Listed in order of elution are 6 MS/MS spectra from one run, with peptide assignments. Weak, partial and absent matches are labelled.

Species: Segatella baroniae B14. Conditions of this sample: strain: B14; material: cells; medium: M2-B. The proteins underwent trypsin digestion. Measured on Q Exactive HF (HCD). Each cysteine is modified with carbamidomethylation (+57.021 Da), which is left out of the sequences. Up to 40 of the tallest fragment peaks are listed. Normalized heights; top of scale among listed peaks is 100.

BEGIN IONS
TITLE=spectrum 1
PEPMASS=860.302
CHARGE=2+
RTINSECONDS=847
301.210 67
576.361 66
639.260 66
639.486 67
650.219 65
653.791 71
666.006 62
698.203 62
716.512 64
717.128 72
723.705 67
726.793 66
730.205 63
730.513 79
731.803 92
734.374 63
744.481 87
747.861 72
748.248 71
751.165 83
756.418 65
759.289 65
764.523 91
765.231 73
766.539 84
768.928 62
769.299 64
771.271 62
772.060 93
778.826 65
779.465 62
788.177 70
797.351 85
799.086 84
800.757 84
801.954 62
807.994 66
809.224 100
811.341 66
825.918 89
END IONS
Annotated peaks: nothing assigned
Shortlist: unknown

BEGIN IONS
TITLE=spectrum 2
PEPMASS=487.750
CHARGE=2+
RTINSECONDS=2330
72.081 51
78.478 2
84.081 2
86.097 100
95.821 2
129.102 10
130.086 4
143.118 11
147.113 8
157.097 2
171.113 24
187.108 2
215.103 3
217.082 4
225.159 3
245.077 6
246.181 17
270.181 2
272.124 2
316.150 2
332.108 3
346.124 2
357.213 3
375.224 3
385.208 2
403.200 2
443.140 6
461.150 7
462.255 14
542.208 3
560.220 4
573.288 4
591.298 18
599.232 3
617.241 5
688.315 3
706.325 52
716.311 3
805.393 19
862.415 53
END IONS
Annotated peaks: nothing assigned
Shortlist: not identified
Some peaks fit a peptide that may have been co-isolated: LGVDESEVK (2+, m/z 488.25): y(1)+ at 147.11, b(2)+ at 171.11, y(2)+ at 246.18, b(3)+ at 270.18, y(3)+ at 375.22, b(4)+ at 385.21, y(4)+ at 462.26, y(5)+ at 591.30, y(6)+ at 706.33, y(7)+ at 805.39, y(8)+ at 862.42

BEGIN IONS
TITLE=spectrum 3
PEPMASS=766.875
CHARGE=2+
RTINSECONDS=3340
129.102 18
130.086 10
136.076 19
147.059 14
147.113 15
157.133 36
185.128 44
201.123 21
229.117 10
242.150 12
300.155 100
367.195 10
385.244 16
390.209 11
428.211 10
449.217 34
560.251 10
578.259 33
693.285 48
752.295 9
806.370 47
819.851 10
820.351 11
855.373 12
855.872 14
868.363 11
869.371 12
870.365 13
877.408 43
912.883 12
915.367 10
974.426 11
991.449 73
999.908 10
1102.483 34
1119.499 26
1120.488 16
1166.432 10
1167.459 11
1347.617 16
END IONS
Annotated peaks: nothing assigned
Shortlist: no reliable match

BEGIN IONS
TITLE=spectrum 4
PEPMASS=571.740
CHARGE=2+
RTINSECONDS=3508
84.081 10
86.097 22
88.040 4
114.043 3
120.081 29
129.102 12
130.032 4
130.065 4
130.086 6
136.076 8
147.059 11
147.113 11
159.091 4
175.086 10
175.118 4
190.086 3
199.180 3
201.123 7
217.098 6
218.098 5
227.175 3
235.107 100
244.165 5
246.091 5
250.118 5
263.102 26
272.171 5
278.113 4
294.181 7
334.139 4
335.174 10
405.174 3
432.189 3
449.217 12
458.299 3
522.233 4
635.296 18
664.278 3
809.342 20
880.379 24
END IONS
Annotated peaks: nothing assigned
Shortlist: no peptide assigned

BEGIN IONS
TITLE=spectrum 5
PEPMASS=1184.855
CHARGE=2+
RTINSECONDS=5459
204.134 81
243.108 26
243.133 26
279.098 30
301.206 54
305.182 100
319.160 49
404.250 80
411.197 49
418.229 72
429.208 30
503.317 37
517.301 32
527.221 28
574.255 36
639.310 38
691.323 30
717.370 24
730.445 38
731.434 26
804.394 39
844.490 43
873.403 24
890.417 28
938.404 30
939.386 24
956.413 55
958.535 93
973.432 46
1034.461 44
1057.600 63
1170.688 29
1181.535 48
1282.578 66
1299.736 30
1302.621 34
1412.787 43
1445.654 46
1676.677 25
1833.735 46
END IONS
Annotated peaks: nothing assigned
Shortlist: no reliable match

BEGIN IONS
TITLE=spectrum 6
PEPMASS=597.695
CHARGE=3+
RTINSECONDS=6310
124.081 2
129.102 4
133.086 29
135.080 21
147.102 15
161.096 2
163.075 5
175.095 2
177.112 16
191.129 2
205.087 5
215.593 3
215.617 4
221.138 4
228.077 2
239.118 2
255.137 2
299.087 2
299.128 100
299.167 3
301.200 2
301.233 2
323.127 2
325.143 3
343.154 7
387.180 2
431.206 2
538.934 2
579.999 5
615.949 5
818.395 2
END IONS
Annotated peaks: nothing assigned
Shortlist: unknown